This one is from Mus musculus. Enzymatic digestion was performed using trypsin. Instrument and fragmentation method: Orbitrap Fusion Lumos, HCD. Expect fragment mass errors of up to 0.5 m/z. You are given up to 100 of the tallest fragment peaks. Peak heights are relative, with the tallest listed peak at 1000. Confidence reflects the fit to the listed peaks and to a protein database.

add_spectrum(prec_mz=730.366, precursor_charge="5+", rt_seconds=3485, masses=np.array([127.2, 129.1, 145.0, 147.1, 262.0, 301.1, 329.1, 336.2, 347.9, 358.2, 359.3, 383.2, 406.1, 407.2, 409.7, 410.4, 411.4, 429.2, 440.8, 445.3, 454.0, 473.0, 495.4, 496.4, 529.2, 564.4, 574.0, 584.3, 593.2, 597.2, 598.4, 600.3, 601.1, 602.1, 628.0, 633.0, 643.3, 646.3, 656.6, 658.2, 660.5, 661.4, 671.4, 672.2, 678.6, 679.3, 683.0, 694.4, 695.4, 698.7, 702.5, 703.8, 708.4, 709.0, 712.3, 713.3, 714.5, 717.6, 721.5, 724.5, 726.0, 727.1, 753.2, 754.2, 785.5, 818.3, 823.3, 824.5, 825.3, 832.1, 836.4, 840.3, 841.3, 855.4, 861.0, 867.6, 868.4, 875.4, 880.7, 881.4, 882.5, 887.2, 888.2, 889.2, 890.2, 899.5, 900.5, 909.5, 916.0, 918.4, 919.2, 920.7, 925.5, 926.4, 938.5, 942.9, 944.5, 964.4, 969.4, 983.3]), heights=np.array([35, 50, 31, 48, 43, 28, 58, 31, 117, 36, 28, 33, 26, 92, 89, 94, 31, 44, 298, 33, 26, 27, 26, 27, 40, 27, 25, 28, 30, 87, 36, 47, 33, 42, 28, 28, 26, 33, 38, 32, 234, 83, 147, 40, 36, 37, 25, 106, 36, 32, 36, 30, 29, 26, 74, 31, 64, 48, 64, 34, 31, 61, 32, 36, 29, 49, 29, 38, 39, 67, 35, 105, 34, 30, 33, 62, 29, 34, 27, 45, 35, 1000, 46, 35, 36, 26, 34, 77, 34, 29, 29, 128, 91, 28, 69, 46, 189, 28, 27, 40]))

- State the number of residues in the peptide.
  Residues: 36.

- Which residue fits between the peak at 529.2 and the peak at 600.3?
  The gap comes to 71.1. The residue that fits is alanine (A), residue mass 71.0.

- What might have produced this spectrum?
  1. KAEVTAAM[Oxidation]ATPARPGTTEDATERPLQDEPPAAGPGK - 0.99

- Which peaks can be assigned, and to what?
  {"y1": 147.1, "b3": 329.1, "y8²⁺": 347.9, "y4": 358.2, "b8²⁺": 409.7, "y5": 429.2, "b5": 529.2, "y7": 597.2, "y7 M+1": 598.4, "b6": 600.3, "b7": 671.4, "b7 M+1": 672.2, "y8": 694.4, "y8 M+1": 695.4, "y9": 823.3, "y26³⁺": 887.2, "y27³⁺": 920.7, "y10": 938.5, "y28³⁺": 944.5}

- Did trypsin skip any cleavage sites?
  n = 1; after K1.

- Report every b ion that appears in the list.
  b3, b5, b6, b7 and b8.

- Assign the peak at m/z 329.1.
  You are looking at b3 at m/z 329.1, which corresponds to the first 3 residues (KAE), charge 1+.

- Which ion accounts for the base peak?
  The signal at m/z 887.2 corresponds to y26³⁺, namely the last 26 residues (PARPGTTEDATERPLQDEPPAAGPGK), charge 3+.